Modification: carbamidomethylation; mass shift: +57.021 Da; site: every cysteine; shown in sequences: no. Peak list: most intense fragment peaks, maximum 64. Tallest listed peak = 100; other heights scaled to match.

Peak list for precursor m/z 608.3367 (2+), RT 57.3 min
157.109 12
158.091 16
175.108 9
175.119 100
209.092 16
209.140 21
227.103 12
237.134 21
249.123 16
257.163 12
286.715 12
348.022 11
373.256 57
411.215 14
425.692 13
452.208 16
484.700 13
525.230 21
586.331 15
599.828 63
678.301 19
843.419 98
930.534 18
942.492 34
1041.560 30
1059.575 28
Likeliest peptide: REVLTEDVVR
Match probability: 0.99
Calculated mass: 1214.6619 Da; Precursor mass error: -2.5 ppm; Share of listed intensity explained: 67%; Bond coverage: 5 of 9; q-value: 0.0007; Source protein: Outer membrane protein c (oprC, O66812); Position in protein: 30-39; Measured neutral mass: 1214.659 Da
Peaks accounted for: 157.109 -> y1-H2O, 158.091 -> y1-NH3, 175.119 -> y1, 257.163 -> y2-NH3, 373.256 -> y3, 599.828 -> precursor-NH3++, 843.419 -> b7, 930.534 -> y8, 942.492 -> b8, 1041.560 -> b9, 1059.575 -> y9

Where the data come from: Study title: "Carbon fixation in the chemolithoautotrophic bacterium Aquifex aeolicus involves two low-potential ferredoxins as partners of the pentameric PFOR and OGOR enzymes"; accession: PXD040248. The sample material stems from Aquifex aeolicus. The sample: strain: VF5; material: cells; medium: SME mineral medium with thiosulfate under H2/CO2; time: late exponential phase; extract: total protein extract (5% SDS), S-Trap digestion. Proteins were proteolysed with trypsin. Spectra were recorded on Q Exactive using HCD fragmentation.